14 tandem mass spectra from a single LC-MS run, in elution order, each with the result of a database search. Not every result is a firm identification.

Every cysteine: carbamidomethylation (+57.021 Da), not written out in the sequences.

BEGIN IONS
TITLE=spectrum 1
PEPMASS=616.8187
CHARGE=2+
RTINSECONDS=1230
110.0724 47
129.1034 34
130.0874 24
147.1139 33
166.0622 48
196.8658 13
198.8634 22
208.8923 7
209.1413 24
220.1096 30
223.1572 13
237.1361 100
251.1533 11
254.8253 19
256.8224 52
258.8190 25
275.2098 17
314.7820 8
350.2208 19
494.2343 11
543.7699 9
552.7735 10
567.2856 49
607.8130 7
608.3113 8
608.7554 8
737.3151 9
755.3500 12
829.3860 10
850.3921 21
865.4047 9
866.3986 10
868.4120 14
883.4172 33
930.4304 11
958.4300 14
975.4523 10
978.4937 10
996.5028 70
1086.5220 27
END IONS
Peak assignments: imm. H (110.0724); y1-H2O (129.1034); y1-NH3 (130.0874); y1 (147.1139); a2 (209.1413); internal-HI-CO (223.1572); b2 (237.1361); internal-HI (251.1533); y2 (275.2098); b3 (350.2208); b9++ (543.7699); y9++ (567.2856); precursor-H2O++ (607.8130); precursor-NH3++ (608.3113); b7 (829.3860); y7-H2O (865.4047); y7-NH3 (866.3986); y7 (883.4172); a8 (930.4304); b8 (958.4300); y8-H2O (978.4937); y8 (996.5028); b9 (1086.5220)
Peptide call: VHIQAEEEKK with a sodium ion in place of a proton (+21.982 Da) (unlocalised)
How sure: probable, 90%

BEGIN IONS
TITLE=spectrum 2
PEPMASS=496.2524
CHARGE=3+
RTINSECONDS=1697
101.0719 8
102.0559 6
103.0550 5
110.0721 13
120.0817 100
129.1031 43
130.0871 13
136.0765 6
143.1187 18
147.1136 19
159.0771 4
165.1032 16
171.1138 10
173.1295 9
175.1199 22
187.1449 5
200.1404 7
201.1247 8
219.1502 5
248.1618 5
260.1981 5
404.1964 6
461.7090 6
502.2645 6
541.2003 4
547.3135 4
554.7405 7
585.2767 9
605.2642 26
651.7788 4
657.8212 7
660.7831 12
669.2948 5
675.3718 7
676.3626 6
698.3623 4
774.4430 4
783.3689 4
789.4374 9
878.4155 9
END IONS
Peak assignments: imm. Q (101.0719); imm. E (102.0559); imm. H (110.0721); y1-H2O (129.1031); y1-NH3 (130.0871); a2 (143.1187); y1 (147.1136); b2 (171.1138); y2 (260.1981); y13++ (657.8212); y6 (675.3718); y7 (774.4430)
Peptide call: VASGGSDHVSAEQLK via the M+2 peak
How sure: probable, 90%
Theoretical neutral mass: 1483.7267 Da
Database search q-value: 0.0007

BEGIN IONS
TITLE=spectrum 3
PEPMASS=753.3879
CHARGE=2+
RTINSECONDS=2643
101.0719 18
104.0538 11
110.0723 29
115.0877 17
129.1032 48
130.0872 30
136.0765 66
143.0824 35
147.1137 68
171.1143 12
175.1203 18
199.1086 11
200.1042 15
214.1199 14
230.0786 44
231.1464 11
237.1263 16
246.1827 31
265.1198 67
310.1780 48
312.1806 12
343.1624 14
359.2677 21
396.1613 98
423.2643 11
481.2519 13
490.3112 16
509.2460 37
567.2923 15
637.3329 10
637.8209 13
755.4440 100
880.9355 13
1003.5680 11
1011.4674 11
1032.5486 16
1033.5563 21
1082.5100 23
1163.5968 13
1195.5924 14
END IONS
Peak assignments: imm. Q (101.0719); imm. H (110.0723); a2 (115.0877); y1-H2O (129.1032); y1-NH3 (130.0872); imm. Y (136.0765); b2 (143.0824); y1 (147.1137); b3 (214.1199); y2 (310.1780); y3 (423.2643); y11-NH3++ (637.8209); y9 (1003.5680); b10 (1011.4674); b11 (1082.5100); y10 (1163.5968); b12 (1195.5924)
Peptide call: AAAQCSHATLALYK via the M+1 peak
How sure: confident, 99%
Theoretical neutral mass: 1503.7504 Da
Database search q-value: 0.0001

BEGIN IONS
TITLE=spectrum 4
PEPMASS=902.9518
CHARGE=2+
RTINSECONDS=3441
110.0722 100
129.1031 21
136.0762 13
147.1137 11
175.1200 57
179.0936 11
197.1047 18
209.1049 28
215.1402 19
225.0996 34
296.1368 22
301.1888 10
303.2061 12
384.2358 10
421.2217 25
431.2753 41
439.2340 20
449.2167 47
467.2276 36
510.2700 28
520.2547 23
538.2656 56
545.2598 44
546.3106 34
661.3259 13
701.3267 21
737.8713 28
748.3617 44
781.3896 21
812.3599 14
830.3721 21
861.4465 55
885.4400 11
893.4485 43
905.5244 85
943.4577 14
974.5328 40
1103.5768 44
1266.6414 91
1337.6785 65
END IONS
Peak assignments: imm. H (110.0722); imm. Y (136.0762); y1 (175.1200); internal-SH-CO (197.1047); internal-HA (209.1049); a2 (215.1402); internal-SH (225.0996); internal-SHA (296.1368); y3 (431.2753); a4 (439.2340); b4-H2O (449.2167); b4 (467.2276); a5 (510.2700); b5-H2O (520.2547); b5 (538.2656); y5 (661.3259); b6 (701.3267); y12++ (737.8713); y6 (748.3617); y13++ (781.3896); b7-H2O (812.3599); b7 (830.3721); y7 (861.4465); precursor-H2O++ (893.4485); b8 (943.4577); y8 (974.5328); y9 (1103.5768); y10 (1266.6414); y11 (1337.6785)
Peptide call: ELSHAYEILSDDQKR via the M+1 peak
How sure: confident, 99%
Theoretical neutral mass: 1802.8799 Da
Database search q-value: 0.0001

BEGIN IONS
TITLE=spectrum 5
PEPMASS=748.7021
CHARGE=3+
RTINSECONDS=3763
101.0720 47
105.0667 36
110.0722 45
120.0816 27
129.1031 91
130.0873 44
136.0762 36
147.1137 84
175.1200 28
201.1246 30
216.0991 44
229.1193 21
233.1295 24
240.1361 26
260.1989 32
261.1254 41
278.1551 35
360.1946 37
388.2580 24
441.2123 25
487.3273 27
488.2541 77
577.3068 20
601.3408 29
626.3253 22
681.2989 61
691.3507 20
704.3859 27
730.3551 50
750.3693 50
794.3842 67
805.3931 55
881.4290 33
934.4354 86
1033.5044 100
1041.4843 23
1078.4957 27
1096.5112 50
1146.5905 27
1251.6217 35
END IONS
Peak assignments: imm. Q (101.0720); imm. H (110.0722); y1-H2O (129.1031); y1-NH3 (130.0873); y1 (147.1137); a2 (201.1246); internal-SQ (216.0991); b2 (229.1193); y2-NH3 (261.1254); y2 (278.1551); b8++ (441.2123); y5 (577.3068); b6 (681.2989); y6 (691.3507); b7 (794.3842); y7 (805.3931); y8 (934.4354); y9 (1033.5044); b10-H2O (1078.4957); b10 (1096.5112); y10 (1146.5905)
Peptide call: VEHNSNISSQIVENNGEIMK via the M+2 peak
How sure: confident, 99%
Theoretical neutral mass: 2241.0696 Da
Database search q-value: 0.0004

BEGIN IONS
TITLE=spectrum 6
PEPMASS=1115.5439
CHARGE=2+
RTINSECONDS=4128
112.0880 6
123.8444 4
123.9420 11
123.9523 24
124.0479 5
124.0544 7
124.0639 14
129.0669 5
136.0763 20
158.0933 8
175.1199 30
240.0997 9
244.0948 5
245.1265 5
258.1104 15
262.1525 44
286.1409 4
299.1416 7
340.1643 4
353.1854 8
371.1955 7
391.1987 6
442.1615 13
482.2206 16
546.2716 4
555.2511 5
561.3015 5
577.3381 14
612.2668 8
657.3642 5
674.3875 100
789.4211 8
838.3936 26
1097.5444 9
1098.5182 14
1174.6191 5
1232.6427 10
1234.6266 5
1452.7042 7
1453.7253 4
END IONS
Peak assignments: imm. Y (136.0763); b2-H2O (240.0997); b2 (258.1104); b3-H2O (353.1854); b3 (371.1955); y5 (577.3381); y12 (1232.6427)
Peptide call: EQLYNEGYTSATTGHPYLGK via the M+1 peak
How sure: probable, 85%
Alternatives: something unlisted (unlikely, 15%)
Theoretical neutral mass: 2228.0386 Da
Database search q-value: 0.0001

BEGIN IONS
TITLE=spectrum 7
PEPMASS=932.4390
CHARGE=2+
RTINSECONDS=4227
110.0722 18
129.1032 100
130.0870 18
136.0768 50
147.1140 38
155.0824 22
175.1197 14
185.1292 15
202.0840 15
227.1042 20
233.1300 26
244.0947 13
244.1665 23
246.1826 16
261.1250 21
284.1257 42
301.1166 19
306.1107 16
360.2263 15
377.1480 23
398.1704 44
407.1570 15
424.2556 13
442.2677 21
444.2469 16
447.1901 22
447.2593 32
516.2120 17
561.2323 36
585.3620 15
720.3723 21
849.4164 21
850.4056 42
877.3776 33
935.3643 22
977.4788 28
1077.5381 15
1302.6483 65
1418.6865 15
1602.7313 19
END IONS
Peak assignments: y1-H2O (129.1032); y1-NH3 (130.0870); imm. Y (136.0768); y1 (147.1140); internal-PG (155.0824); internal-SN (202.0840); internal-PE (227.1042); a2 (233.1300); internal-EN (244.0947); y2 (246.1826); b2 (261.1250); internal-PGE (284.1257); internal-GEN (301.1166); y3 (360.2263); internal-PGEN (398.1704); b4 (447.1901); y4 (447.2593); b5 (561.2323); y6 (720.3723); y7 (849.4164); y15++ (850.4056); y8 (977.4788); y11 (1302.6483)
Peptide call: YPGENPEVQECISNVK via the M+1 peak
How sure: confident, 99%
Theoretical neutral mass: 1861.8516 Da
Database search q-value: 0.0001

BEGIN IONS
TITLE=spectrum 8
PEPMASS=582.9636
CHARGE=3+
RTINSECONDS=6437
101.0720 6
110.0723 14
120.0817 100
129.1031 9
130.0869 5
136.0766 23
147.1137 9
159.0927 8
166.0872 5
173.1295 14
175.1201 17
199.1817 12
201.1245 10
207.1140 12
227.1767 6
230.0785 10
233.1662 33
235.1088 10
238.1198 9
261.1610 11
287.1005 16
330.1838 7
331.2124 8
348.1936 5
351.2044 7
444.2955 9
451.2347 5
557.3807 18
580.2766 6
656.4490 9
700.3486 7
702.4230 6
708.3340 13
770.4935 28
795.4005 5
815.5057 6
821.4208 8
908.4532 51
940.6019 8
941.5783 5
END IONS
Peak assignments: none
Peptide call: no reliable match

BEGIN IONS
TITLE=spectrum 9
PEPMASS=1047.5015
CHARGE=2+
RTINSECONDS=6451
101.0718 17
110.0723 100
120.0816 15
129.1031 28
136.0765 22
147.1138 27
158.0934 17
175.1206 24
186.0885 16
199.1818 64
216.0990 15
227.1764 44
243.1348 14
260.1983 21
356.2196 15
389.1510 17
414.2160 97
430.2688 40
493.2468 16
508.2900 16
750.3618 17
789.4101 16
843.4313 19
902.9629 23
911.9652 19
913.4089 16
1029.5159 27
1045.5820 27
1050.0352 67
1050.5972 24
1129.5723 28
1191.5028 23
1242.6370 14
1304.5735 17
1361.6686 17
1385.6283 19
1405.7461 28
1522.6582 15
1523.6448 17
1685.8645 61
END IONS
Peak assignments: imm. Q (101.0718); y1-H2O (129.1031); imm. Y (136.0765); y1 (147.1138); a2 (199.1818); b2 (227.1764); b3 (356.2196); y4 (493.2468); y7 (913.4089); y9 (1191.5028); y10 (1304.5735); y12 (1522.6582)
Peptide call: IIESQSMIDYYQETMNK via the M+1 peak
How sure: probable, 90%
Theoretical neutral mass: 2091.9493 Da
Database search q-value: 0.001

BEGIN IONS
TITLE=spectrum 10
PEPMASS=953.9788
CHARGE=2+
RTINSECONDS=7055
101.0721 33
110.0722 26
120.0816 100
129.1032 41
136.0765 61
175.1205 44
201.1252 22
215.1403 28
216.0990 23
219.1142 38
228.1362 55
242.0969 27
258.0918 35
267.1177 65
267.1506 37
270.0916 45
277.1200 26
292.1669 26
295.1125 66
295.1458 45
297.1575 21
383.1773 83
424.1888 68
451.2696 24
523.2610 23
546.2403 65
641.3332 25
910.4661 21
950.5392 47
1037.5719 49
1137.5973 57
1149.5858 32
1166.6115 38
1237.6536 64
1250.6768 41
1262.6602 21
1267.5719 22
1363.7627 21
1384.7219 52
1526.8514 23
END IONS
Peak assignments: imm. Q (101.0721); imm. F (120.0816); imm. Y (136.0765); y1 (175.1205); internal-VT (201.1252); internal-FA (219.1142); internal-VQ (228.1362); a2 (267.1177); b2 (295.1125); y4-NH3 (523.2610); y5 (641.3332); y8 (950.5392); y9 (1037.5719); y10-NH3 (1149.5858); y10 (1166.6115); y11 (1237.6536); y12 (1384.7219)
Peptide call: YMVQFAESPLVTTYTR via the M+1 peak
How sure: confident, 98%
Theoretical neutral mass: 1904.9342 Da
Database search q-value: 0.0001

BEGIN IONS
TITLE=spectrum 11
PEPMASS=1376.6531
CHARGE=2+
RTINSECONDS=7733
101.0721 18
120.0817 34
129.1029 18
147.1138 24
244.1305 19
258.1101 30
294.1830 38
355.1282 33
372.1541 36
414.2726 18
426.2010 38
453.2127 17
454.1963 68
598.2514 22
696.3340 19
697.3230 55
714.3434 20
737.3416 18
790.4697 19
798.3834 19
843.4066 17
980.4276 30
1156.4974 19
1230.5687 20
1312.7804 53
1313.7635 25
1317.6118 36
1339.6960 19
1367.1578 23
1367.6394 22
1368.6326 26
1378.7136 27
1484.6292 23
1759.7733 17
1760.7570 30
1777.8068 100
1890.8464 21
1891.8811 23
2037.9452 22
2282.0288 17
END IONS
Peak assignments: a1 (101.0721); imm. F (120.0817); y1-H2O (129.1029); y1 (147.1138); internal-VSG (244.1305); b2 (258.1101); y2 (294.1830); b3-NH3 (355.1282); b3 (372.1541); b4-H2O (453.2127); b4-NH3 (454.1963); b6-NH3 (598.2514); b7-H2O (696.3340); b7-NH3 (697.3230); b7 (714.3434); y6 (737.3416); b8-H2O (843.4066); y8 (980.4276); y10 (1230.5687); y11 (1317.6118); precursor-H2O++ (1367.1578); precursor-NH3++ (1367.6394); y15-H2O (1759.7733); y15-NH3 (1760.7570); y15 (1777.8068); y17 (2037.9452)
Peptide call: QENVSGVFLPTFDSHINEDVNDFK via the M+1 peak
How sure: probable, 90%
Theoretical neutral mass: 2750.2824 Da
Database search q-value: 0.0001

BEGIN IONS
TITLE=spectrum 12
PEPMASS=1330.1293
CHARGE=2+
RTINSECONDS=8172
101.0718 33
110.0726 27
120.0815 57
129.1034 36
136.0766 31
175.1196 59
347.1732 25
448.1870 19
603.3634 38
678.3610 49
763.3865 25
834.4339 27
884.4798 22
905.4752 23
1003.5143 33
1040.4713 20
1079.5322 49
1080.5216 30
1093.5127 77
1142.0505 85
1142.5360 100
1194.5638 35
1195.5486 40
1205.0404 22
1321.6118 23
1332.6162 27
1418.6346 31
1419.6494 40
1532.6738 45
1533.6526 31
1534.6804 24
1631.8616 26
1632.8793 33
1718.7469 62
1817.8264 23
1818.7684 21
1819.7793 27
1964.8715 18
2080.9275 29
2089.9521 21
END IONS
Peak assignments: imm. H (110.0726); imm. F (120.0815); imm. Y (136.0766); y1 (175.1196); b5-H2O (448.1870); y5 (603.3634); y6 (763.3865); y7 (834.4339); y8 (905.4752); y18++ (1040.4713); y10 (1079.5322); y11 (1194.5638); y22-H2O++ (1195.5486); y13 (1418.6346); y13 M+1 (1419.6494); y14 (1532.6738); y15 (1718.7469); y16 (1817.8264); y17 (1964.8715)
Peptide call: SYGSALDFVWNSHDSSAACPFAIR via the M+1 peak
How sure: probable, 90%
Theoretical neutral mass: 2657.1969 Da
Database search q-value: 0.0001

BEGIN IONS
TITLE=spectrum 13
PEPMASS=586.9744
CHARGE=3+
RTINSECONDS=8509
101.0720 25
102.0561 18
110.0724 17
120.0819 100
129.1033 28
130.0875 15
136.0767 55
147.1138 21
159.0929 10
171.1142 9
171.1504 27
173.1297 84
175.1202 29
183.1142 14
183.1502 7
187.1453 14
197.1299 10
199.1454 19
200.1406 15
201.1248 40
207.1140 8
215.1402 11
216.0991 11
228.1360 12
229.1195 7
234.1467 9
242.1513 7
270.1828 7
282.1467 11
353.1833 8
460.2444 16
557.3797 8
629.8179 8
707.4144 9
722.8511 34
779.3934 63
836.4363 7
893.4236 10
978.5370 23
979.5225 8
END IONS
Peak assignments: imm. Q (101.0720); imm. E (102.0561); y1-H2O (129.1033); y1-NH3 (130.0875); y1 (147.1138); a2 (200.1406); b2 (228.1360); y2 (234.1467); y4 (460.2444)
Peptide call: NLIQTALDSLNDPESK via the M+1 peak
How sure: likely, 75%
Alternatives: something unlisted (unlikely, 25%)

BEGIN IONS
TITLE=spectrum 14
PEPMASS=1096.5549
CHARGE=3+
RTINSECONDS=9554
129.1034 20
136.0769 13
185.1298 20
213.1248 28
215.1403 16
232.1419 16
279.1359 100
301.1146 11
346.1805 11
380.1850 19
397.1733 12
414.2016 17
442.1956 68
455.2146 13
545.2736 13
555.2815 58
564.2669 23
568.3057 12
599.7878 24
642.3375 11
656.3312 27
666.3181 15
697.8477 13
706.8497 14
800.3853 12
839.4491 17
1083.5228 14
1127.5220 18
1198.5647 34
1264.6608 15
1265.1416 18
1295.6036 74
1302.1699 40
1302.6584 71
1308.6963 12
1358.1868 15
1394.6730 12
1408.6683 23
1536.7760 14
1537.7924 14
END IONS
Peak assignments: none
Peptide call: no reliable match

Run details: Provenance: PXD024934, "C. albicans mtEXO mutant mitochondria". The sample was taken from Candida albicans. Sample conditions: material: isolated mitochondria; extract: FASP trypsin digest. The protease used was trypsin. How were the spectra acquired? On LTQ Orbitrap Elite, using HCD.